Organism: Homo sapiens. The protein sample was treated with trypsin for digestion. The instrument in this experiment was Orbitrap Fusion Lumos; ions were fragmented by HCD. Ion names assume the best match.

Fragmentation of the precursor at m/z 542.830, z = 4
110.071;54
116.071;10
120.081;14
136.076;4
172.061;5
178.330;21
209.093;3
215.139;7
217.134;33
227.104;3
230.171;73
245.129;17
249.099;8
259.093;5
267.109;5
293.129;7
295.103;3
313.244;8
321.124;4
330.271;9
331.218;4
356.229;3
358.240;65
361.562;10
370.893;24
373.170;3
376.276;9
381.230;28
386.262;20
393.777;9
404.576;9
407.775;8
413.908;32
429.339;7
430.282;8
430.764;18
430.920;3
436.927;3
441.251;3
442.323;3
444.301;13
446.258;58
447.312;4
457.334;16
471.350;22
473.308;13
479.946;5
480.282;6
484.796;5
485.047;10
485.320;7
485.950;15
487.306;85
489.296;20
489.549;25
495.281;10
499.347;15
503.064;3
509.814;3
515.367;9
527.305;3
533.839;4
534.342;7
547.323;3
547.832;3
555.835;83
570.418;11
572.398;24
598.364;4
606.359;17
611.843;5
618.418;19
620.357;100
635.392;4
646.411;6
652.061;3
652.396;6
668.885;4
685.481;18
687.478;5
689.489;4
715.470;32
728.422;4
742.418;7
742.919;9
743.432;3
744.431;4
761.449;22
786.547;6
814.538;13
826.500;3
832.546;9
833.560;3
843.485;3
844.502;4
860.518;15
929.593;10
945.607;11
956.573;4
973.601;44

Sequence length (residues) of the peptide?
14 residues.

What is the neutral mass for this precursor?
2167.291 Da = 4 × (m/z − 1.00728).

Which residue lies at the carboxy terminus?
That is proline (P).

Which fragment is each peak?
110.07,immonium H
116.07,y1
120.08,immonium F
209.09,int. EP-H2O
215.14,y2
217.13,int. PF-CO
227.10,int. EP
230.17,cleaved tag
245.13,int. PF
249.10,int. HE-H2O
267.11,int. HE
370.89,b7+++
381.23,b4++
413.91,b8+++
429.34,int. K(tmt)V-CO
430.76,b5++
446.26,b9+++
457.33,int. K(tmt)V
471.35,int. LK(tmt)
487.31,b6++
495.28,b10+++
547.32,b7-NH3++
555.84,b7++
570.42,int. LK(tmt)V
572.40,y3
611.84,b8-NH3++
618.42,int. FLK(tmt)
620.36,b8++
652.06,b12+++
652.40,b12+++ M+1
668.89,b9++
685.48,y4
715.47,int. PFLK(tmt)
742.42,b10++
742.92,b10++ M+1
744.43,b4-NH3
761.45,b4
814.54,int. PFLK(tmt)V
832.55,y5
843.49,b5-NH3
860.52,b5
929.59,y6
945.61,a6
956.57,b6-NH3
973.60,b6

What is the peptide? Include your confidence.
(tmt)-RLFDVLHEPFLK(tmt)VP
P(correct): 0.99
Not ruled out: none close

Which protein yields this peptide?
DNA excision repair protein ERCC-1 (ERCC1, P07992), residues 284 to 297.